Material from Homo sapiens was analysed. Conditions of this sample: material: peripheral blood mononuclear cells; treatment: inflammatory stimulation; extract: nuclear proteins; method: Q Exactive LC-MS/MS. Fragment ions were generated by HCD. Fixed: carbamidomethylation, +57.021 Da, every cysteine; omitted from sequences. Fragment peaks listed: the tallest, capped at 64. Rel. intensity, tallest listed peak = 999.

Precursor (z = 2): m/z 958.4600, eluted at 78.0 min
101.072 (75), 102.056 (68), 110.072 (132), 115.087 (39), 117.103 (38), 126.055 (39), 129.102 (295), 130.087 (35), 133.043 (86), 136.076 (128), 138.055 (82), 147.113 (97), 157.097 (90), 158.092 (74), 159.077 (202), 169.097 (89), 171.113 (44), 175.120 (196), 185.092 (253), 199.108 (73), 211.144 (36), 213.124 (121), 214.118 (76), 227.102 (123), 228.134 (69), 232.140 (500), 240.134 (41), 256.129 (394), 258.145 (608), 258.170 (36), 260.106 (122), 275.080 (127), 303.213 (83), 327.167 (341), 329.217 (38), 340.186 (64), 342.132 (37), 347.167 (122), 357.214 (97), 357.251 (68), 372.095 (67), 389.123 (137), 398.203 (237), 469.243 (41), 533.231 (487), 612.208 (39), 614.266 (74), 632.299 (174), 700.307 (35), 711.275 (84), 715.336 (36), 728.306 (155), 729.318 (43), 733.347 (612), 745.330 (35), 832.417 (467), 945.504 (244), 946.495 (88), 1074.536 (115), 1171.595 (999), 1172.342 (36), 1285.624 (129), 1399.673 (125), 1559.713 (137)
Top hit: TGVVCNNPEIVTVGEDGR
How sure: 0.99
Precursor error: -2.7 ppm
Matched intensity: 68%
Observed mass: 1914.905 Da
Order taken from the database: T1-G2, G14-E15
Peaks accounted for: 1171.595 [y11], 733.347 [y7], 258.145 [b3], 232.140 [y2], 533.231 [y5], 832.417 [y8], 129.102 [int(GV-CO)], 945.504 [y9], 159.077 [b2], 175.120 [y1], 632.299 [y6], 728.306 [b7-NH3], 1559.713 [y14], 389.123 [int(CNN)], 275.080 [int(CN)], 1399.673 [y13], 227.102 [int(PE)], 260.106 [int(VC)], 347.167 [y3], 1074.536 [y10], 357.214 [b4], 157.097 [int(GV)], 133.043 [C(cam) immonium], 614.266 [b6-NH3], 158.092 [y1-NH3], 199.108 [int(PE-CO)], 102.056 [E immonium], 340.186 [int(PEI)], 240.134 [b3-H2O], 329.217 [a4], 715.336 [y7-H2O], 745.330 [b7]